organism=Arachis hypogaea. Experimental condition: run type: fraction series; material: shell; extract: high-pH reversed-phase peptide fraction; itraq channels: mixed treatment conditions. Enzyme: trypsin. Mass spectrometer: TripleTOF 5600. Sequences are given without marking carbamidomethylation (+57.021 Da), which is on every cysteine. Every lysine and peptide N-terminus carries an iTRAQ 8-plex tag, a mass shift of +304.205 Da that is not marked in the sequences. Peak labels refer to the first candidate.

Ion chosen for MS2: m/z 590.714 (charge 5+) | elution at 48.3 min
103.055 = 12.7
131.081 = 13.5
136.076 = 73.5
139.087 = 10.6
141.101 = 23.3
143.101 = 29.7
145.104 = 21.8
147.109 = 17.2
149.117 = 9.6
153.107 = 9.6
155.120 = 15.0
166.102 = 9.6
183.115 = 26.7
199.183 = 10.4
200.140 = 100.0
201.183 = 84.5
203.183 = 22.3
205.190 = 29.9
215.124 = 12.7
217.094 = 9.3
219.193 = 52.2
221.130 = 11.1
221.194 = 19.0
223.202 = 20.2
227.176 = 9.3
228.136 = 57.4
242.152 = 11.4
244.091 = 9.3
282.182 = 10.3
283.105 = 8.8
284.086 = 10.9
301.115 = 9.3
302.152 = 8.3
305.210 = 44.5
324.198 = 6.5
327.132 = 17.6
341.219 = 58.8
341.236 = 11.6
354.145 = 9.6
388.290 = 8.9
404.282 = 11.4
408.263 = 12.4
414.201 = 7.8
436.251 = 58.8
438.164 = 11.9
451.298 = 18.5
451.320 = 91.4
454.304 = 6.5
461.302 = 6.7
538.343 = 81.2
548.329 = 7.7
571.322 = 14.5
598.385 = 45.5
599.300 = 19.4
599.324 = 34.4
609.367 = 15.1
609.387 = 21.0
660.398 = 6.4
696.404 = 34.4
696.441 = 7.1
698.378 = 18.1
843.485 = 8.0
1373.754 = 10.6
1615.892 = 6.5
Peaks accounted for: y1 (451.32), y2 (598.39), b1 (436.25), b2 (599.32), b3 (698.38), b6 (1373.75), b8 (1615.89), a1 (408.26), a2 (571.32), imm(Y) (136.08), tag ion (305.21)
Proposed sequence: MYVQDKIEEYSDEIFK
Confidence in the match: 90%
Elemental formula: C113[13C]21H209N28[15N]3O40S
Bond coverage: 7 of 15
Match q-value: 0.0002
Precursor neutral mass: 2948.534 Da
Order taken from the database: Q4-K6, I7-E8, E9-I14